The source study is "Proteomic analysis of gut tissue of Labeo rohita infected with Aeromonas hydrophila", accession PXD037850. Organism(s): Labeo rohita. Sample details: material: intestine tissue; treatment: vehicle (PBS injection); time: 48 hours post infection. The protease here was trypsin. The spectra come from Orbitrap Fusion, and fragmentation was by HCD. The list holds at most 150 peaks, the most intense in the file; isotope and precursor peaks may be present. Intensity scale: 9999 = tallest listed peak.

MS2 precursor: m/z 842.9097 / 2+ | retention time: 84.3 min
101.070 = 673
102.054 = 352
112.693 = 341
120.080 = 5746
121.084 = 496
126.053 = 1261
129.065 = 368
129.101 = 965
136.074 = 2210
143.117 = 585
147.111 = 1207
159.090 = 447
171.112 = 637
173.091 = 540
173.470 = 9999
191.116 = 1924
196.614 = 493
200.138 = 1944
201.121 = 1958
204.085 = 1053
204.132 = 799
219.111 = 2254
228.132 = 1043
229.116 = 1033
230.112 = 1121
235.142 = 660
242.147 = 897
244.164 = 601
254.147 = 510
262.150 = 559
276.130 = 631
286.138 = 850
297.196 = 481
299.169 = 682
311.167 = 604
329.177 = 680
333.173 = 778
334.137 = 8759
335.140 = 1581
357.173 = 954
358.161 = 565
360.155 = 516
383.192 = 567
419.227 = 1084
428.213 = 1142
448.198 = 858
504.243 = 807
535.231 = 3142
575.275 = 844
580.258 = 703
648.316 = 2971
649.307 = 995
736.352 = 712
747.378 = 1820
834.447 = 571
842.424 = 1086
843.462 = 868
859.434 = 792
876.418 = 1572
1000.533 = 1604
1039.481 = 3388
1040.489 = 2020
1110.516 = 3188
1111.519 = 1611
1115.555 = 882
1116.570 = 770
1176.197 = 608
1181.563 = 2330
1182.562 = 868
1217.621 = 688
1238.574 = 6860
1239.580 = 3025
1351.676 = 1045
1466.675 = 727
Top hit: FADLGAAYEVLSDEGK (99%)
Chemical formula: C75H113N17O27; Theoretical neutral mass: 1683.7992 Da; Error: +3.4 ppm; Cleavages seen: 14 of 15; Protein match: DnaJ homolog subfamily B member 11 (ROHU_018676, A0A498NEV1); Position in protein: 64-79; Measured neutral mass: 1683.805 Da
What each peak is:
m/z 147.11: y1 +K
m/z 204.13: y2 +G
m/z 333.17: y3 +E
m/z 448.20: y4 +D
m/z 535.23: y5 +S
m/z 648.32: y6 +L
m/z 747.38: y7 +V
m/z 876.42: y8 +E
m/z 1039.48: y9 +Y
m/z 1110.52: y10 +A
m/z 1181.56: y11 +A
m/z 1238.57: y12 +G
m/z 1351.68: y13 +L
m/z 1466.68: y14 +D
m/z 219.11: b2 +FA
m/z 334.14: b3 +D
m/z 504.24: b5 +LG
m/z 575.28: b6 +A
m/z 129.10: y1-18
m/z 191.12: a2
m/z 101.07: int GA-28
m/z 129.07: int GA
m/z 143.12: int LG-28
m/z 171.11: int LG
m/z 201.12: int LS
m/z 229.12: int DL
m/z 242.15: int LGA
m/z 286.14: int DLG
m/z 357.17: int ADLG
m/z 102.05: imm(E)
m/z 120.08: imm(F)
m/z 136.07: imm(Y)
m/z 121.08: imm(F)+i
m/z 335.14: b3+i
m/z 1040.49: y9+i
m/z 1111.52: y10+i
m/z 1182.56: y11+i
m/z 1239.58: y12+i